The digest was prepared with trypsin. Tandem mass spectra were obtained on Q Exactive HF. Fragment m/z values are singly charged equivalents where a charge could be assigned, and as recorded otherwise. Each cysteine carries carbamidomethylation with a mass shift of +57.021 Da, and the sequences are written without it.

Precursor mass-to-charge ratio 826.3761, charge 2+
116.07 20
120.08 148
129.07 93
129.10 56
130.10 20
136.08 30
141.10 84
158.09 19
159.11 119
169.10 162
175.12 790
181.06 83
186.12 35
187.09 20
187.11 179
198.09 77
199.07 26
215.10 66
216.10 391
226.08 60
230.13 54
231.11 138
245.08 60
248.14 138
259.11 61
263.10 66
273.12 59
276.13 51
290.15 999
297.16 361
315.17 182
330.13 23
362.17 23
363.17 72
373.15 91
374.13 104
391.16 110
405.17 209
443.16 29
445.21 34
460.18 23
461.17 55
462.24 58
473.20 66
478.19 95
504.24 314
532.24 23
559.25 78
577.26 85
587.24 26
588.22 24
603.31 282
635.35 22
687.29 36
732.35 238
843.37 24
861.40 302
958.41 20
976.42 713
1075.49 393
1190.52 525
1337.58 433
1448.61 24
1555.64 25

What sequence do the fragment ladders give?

The precursor m/z of 826.3761 at charge 2+ translates to a neutral mass of 1650.738 Da.

Series: y; read from: C-terminus; start: water plus a proton (19.018):
y1 175.12: +156.10 = R
y2 290.15: +115.03 = D
y3 405.17: +115.02 = D
y4 504.24: +99.07 = V
y5 603.31: +99.07 = V
y6 732.35: +129.04 = E
y7 861.40: +129.05 = E
y8 976.42: +115.02 = D
y9 1075.49: +99.07 = V
y10 1190.52: +115.03 = D
y11 1337.58: +147.06 = F
Gap between the last y ion and the whole peptide (MH+): 314.16 = a gap (could be K + W, in either order)

The b series goes from the N-terminus, and its starting value is a proton (1.007):
b2 187.11: +186.10 = a gap (could be S + V, in either order)
b3 315.17: +128.06 = Q
b4 462.24: +147.07 = F
b5 577.26: +115.02 = D

Putting the steps together: [gap 186.10]QFDVDEEVVDDR. This is not a full sequence.

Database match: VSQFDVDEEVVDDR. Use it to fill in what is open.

VS weighs 186.100, for the gap of 186.10.
The peptide's calculated mass is 1650.737 Da.

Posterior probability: 0.99
Marked peaks: 175.12: y1, 290.15: y2, 405.17: y3, 504.24: y4, 603.31: y5, 732.35: y6, 861.40: y7, 976.42: y8, 1075.49: y9, 1190.52: y10, 1337.58: y11, 187.11: b2, 315.17: b3, 462.24: b4, 577.26: b5, 158.09: y1-NH3, 273.12: y2-NH3, 958.41: y8-H2O, 587.24: y10-NH3++, 1448.61: y12-NH3, 169.10: b2-H2O, 297.16: b3-H2O, 445.21: b4-NH3, 559.25: b5-H2O, 159.11: a2, 198.09: internal-SQ-H2O, 215.10: internal-DV, 216.10: internal-SQ, 245.08: internal-DE, 248.14: internal-QF-CO, 263.10: internal-FD, 276.13: internal-QF, 330.13: internal-DVD, 363.17: internal-SQF, 391.16: internal-QFD, 478.19: internal-SQFD, 120.08: imm(F)